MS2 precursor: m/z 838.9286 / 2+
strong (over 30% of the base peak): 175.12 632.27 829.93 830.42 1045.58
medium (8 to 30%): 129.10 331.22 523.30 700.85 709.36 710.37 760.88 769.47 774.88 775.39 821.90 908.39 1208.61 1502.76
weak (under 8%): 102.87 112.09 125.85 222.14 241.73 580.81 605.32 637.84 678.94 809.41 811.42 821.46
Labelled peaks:
Imm-R-NH3 112.09
y1 175.12
y2 331.22
y8++ 523.30
y9++ 580.81
b5 632.27
y11-NH3++ 700.85
y11++ 709.36
y6 769.47
y12++ 774.88
prec-H2O++ 829.93
prec-NH3++ 830.42
b7 908.39
y8 1045.58
Rank 1: KMQEDFEPVLERR
Confidence: 99%
Calculated monoisotopic mass: 1675.8352 Da
Error: +4.4 ppm
Matched intensity: 72%
Bonds covered: 7 of 12

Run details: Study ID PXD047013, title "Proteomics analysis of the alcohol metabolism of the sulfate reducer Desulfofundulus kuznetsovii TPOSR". The sample is from Desulfofundulus sp. TPOSR. Proteolysis: trypsin. Acquisition: HCD on Orbitrap Exploris 480.